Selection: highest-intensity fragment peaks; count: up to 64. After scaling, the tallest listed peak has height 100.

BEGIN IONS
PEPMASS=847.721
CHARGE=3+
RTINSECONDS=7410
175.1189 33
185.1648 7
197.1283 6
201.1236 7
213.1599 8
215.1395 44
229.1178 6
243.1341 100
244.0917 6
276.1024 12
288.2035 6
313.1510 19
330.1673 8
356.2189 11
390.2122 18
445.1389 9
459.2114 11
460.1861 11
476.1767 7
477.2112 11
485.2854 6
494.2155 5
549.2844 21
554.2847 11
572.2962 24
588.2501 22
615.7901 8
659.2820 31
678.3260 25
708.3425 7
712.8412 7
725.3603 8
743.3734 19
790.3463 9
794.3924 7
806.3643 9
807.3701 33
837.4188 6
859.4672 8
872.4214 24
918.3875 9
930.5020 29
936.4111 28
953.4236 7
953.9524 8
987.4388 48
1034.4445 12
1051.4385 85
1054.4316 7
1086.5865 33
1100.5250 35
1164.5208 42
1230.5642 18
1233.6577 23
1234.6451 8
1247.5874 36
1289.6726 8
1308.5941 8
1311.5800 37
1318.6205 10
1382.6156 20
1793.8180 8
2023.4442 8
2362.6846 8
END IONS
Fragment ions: {"175.12": "y1", "201.12": "internal LD-CO", "215.14": "a2", "229.12": "internal LD", "243.13": "b2", "244.09": "internal EN", "276.10": "internal QM[+15.9949]", "288.20": "y2", "313.15": "internal PSQ", "330.17": "internal ITD", "356.22": "b3", "459.21": "internal EITD", "460.19": "internal PSQM[+15.9949]", "485.29": "y4-CH4SO", "549.28": "y4", "554.28": "b5-H2O", "572.30": "b5", "588.25": "internal PSQM[+15.9949]Q", "659.28": "internal PSQM[+15.9949]QA", "678.33": "y5", "743.37": "y6-CH4SO", "790.35": "y6-NH3", "807.37": "y6", "936.41": "y7", "987.44": "y8-CH4SO", "1034.44": "y17-NH3++", "1051.44": "y8", "1100.53": "y9-CH4SO", "1164.52": "y9", "1230.56": "b11", "1247.59": "y10-CH4SO", "1311.58": "y10", "1382.62": "y11"}
Proposed peptide: IEITDPSQM[+15.9949]QAFLDEEENM[+15.9949]LR
How sure: high
Elemental formula: C106H169N27O41S2; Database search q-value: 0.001

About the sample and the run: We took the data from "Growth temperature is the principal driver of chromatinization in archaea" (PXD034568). Experimental condition: organism: Methanomassiliicoccus luminyensis; strain: DSM 25720; material: cells; extract: whole cell extract; time: 10 days growth. enzyme=trypsin. Mass spectrometer Q Exactive, fragmentation HCD.